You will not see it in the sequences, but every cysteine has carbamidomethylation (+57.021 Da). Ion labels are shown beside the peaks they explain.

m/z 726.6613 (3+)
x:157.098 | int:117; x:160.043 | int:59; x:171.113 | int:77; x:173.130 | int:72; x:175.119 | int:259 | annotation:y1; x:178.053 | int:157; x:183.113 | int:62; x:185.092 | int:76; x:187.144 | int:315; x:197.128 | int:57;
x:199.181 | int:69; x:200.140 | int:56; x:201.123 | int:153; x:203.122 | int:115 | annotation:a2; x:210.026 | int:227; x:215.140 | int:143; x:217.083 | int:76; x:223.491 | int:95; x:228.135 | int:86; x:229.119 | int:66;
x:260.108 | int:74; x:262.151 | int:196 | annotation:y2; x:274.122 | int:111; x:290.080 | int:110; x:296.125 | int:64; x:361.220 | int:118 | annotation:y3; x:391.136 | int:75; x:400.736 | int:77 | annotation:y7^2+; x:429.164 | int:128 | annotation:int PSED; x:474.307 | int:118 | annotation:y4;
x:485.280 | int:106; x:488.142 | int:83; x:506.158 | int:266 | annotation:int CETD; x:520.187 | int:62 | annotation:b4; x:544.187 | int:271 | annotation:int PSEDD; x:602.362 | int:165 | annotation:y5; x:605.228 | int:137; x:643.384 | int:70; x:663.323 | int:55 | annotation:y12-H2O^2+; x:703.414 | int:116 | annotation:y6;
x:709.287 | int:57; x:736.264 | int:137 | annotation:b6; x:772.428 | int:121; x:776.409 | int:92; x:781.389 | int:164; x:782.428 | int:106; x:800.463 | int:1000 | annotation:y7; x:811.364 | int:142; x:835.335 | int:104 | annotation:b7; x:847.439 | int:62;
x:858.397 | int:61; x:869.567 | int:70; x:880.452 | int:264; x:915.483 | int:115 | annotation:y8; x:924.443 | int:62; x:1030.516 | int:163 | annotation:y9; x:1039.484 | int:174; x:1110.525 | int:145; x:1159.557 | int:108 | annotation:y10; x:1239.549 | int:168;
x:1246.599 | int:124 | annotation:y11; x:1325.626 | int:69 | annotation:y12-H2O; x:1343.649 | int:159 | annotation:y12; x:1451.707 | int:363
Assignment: MVCETDVPSEDDPTQLVSR
Match confidence: near certain, 99%
Mods: only the fixed ones
Molecular formula: C88H144N24O36S2
Backbone bonds with an ion: 14 of 18
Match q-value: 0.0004
Protein match: DNA-directed RNA polymerase II subunit RPB1 (RPO21, P04050)
Residues: 146-164
Neutral mass: 2176.962 Da
Residues whose order the peaks leave open: M1-E4, T5-D6

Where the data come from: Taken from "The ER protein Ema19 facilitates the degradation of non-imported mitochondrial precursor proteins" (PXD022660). Organisms in this study: Chlamydomonas reinhardtii and Saccharomyces cerevisiae. Experimental condition: material: cell lysate; medium: full medium with 2% glucose; extract: GFP-Trap co-immunoprecipitation, on-bead tryptic digest. Enzyme: trypsin. The mass spectrometer used for acquisition was Q Exactive HF. Where isotope peaks gave a fragment's charge, it was converted to its singly charged m/z.